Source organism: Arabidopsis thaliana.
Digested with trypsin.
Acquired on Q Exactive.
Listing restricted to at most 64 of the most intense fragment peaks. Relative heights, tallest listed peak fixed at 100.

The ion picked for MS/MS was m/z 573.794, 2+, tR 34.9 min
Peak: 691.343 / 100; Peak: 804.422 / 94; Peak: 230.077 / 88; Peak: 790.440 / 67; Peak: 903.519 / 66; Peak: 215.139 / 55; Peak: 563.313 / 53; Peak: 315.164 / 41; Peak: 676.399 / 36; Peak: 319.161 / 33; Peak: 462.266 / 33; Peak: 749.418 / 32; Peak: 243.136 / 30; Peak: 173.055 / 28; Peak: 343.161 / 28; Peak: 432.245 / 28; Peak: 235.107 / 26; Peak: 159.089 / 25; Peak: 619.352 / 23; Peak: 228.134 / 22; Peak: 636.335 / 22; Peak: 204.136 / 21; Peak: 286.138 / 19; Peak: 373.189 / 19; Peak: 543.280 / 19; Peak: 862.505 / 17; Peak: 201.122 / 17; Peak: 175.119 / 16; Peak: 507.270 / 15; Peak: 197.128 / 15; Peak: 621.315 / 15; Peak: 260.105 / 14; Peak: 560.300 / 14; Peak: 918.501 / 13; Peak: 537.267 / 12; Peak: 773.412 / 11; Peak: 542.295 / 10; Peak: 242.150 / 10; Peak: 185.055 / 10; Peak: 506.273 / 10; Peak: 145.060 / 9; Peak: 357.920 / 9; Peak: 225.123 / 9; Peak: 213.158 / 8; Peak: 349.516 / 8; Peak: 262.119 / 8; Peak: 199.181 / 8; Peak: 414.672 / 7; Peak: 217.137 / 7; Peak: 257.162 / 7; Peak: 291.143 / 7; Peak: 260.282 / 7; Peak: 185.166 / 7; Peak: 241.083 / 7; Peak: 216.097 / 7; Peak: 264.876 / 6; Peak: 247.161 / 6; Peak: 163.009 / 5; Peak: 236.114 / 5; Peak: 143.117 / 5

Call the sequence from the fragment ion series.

Neutral precursor mass: 1145.573 Da, from m/z 573.794 at charge 2+.

y ladder, starting at 19.018 for water plus a proton, read from the C-terminus:
y2 204.136: +185.118 = a gap that could be G + K
y3 319.161: +115.025 = D
y4 432.245: +113.084 = L/I
y5 560.300: +128.055 = Q
y6 691.343: +131.043 = M
y7 804.422: +113.079 = L/I
Beyond the last y ion, up to the whole peptide (MH+): 342.16 = a gap of unknown composition

The b series goes from the N-terminus, and its starting value is a proton (1.007):
b2 173.055: +172.048 = a gap that could be D + G
b3 230.077: +57.022 = G
b4 343.161: +113.084 = L/I

From these steps alone: {172.048}GLLMQLD{185.118}. Leu and Ile weigh the same, so both are written L.

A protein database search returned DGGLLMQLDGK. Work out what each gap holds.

172.048 = DG (calculated 172.048)
185.118 = GK (calculated 185.116)
Its calculated mass is 1145.575 Da, and the precursor gives 1145.573.

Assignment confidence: 0.99
What each peak is: 145.060 is a2+; 173.055 is b2+; 204.136 is y2+; 228.134 is GGL internal; 230.077 is b3+; 286.138 is LDG internal; 315.164 is a4+; 319.161 is y3+; 343.161 is b4+; 373.189 is LMQ internal; 432.245 is y4+; 507.270 is y10-H2O++; 542.295 is y5-H2O+; 543.280 is y5-NH3+; 560.300 is y5+; 691.343 is y6+; 804.422 is y7+